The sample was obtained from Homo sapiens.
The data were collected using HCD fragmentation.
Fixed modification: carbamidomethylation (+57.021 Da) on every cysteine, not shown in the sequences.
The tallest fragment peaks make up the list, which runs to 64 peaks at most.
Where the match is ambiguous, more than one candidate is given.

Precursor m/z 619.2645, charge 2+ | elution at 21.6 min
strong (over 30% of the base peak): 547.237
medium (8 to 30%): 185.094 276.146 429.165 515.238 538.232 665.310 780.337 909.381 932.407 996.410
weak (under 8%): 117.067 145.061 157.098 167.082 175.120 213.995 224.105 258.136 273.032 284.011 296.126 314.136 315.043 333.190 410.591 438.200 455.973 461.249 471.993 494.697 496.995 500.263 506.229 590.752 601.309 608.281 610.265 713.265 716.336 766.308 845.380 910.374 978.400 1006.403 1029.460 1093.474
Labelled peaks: 175.120 is y1, 333.190 is y3, 461.249 is y4, 608.281 is y5, 665.310 is y6, 780.337 is y7, 909.381 is y8, 996.410 is y9, 1093.474 is y10, 547.237 is y10++, 590.752 is y11++, 145.061 is b2, 601.309 is y6-CH4SO, 716.336 is y7-CH4SO, 845.380 is y8-CH4SO, 932.407 is y9-CH4SO, 978.400 is y9-H2O, 1029.460 is y10-CH4SO, 515.238 is y10-CH4SO++, 538.232 is y10-H2O++, 224.105 is b3-H2O, 117.067 is a2, 610.265 is p-H2O++, 157.098 is internal SP-CO, 167.082 is internal SP-H2O, 185.094 is internal SP, 296.126 is internal PSE-H2O, 314.136 is internal PSE, 429.165 is internal PSED
Ranking:
1. GSPSEDGM(+15.99)QSAR: 0.99
Modifications: oxidation on M8
Calculated mass: 1236.5041 Da
Intensity explained: 84%
Protein: Periodic tryptophan protein 1 homolog (PWP1, Q13610)
Taxon: Homo sapiens
Measured neutral mass: 1236.514 Da
Order not fixed by the main ion series: S10-A11